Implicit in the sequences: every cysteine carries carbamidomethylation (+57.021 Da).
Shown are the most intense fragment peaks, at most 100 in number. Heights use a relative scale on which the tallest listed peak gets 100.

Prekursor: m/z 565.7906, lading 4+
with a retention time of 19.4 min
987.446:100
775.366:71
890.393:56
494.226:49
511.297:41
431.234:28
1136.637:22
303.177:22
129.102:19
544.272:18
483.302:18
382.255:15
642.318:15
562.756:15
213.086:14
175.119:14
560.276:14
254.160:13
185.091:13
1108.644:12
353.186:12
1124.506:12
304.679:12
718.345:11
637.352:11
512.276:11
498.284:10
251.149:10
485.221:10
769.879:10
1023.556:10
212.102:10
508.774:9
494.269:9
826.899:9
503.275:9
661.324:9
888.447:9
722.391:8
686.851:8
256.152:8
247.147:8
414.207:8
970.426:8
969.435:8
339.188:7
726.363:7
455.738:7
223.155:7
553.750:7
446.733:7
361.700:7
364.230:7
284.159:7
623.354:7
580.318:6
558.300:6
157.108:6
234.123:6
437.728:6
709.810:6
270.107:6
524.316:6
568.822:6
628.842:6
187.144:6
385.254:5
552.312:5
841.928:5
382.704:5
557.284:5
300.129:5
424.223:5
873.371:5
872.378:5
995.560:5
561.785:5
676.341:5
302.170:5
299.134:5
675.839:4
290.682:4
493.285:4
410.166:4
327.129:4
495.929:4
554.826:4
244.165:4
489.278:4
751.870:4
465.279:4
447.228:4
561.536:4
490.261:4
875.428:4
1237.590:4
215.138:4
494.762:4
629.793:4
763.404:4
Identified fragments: 175.119 y1 +R, 303.177 y3 +GA, 431.234 y4 +Q, 560.276 y5 +E, 661.324 y6 +T, 718.345 y7 +G, 775.366 y8 +G, 890.393 y9 +N[+0.9840], 987.446 y10 +P, 494.226 y10^2, 1124.506 y11 +H, 562.756 y11^2, 1237.590 y12 +L, 675.839 y13^2 +I, 726.363 y14^2 +T, 769.879 y15^2 +S, 826.899 y16^2 +N, 875.428 y17^2 +P, 254.160 b2 +RP, 382.255 b3 +K, 511.297 b4 +E, 256.152 b4^2, 304.679 b5^2 +P, 722.391 b6 +N, 361.700 b6^2, 455.738 b8^2 +ST, 1023.556 b9 +I, 512.276 b9^2, 1136.637 b10 +L, 568.822 b10^2, 637.352 b11^2 +H, 495.929 b13^3 +PN[+0.9840], 157.108 y1-H2O, 414.207 y4-NH3, 872.378 y9-H2O, 873.371 y9-NH3, 969.435 y10-H2O, 970.426 y10-NH3, 485.221 y10-H2O^2, 553.750 y11-H2O^2, 493.285 b4-H2O, 494.269 b4-NH3, 247.147 b4-H2O^2, 353.186 b6-NH3^2, 446.733 b8-H2O^2, 447.228 b8-NH3^2, 503.275 b9-H2O^2, 628.842 b11-NH3^2, 841.928 b16-H2O^2, 483.302 a4, 995.560 a9, 1108.644 a10, 561.536 precursor-NH3^4, 185.091 int. PN[+0.9840]-CO, 187.144 int. TI-CO, 212.102 int. PN, 213.086 int. PN[+0.9840], 215.138 int. TI, 223.155 int. LH-CO, 251.149 int. LH, 270.107 int. PN[+0.9840]G, 284.159 int. STI-H2O, 299.134 int. PNS, 302.170 int. STI, 327.129 int. PN[+0.9840]GG, 465.279 int. TILH, 561.785 precursor-NH3^4 iso1, 676.341 y13^2 iso1
Best hit: RPKEPNSTILHPN[+0.9840]GGTEQGAR
Posterior probability: 0.99
Formula: C94H154N32O33
Monoisotopic mass: 2259.1356 Da
Error: -1.0 ppm
Share of listed intensity explained: 80%
Bond coverage: 18 of 20
Species: Homo sapiens

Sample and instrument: organism=Homo sapiens. Recorded for this sample: clinical group: histologically normal; time: fetal; material: testis; extract: basic reversed-phase peptide fractionation; method: basic reversed-phase fractionation, LTQ Orbitrap Elite; fraction: 29. Enzyme: trypsin. MS2 fragmentation method: HCD.